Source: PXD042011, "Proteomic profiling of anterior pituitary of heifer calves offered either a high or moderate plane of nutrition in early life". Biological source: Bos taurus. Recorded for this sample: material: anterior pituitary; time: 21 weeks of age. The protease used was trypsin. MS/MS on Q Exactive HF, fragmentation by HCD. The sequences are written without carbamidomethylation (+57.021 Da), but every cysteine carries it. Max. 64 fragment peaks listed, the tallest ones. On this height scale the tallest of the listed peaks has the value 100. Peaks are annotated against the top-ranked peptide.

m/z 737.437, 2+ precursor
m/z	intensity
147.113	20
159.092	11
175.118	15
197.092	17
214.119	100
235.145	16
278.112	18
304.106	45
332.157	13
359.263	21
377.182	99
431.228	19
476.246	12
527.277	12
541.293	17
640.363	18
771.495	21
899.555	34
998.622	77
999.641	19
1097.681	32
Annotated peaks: 214.119 b2 | 377.182 b3 | 998.622 y9 | 899.555 y8 | 1097.681 y10 | 359.263 y3 | 771.495 y7 | 147.113 y1 | 278.112 internal-NY | 197.092 b2-NH3 | 476.246 b4
Putative IDs:
#1 VNYVVQEAIVVIK, 99%
PTMs: none | Calculated mass: 1472.8603 Da | Backbone bonds with an ion: 7 of 12 | Precursor neutral mass: 1472.859 Da | Residues the ladder does not order: V1-N2, E7-V10, V11-I12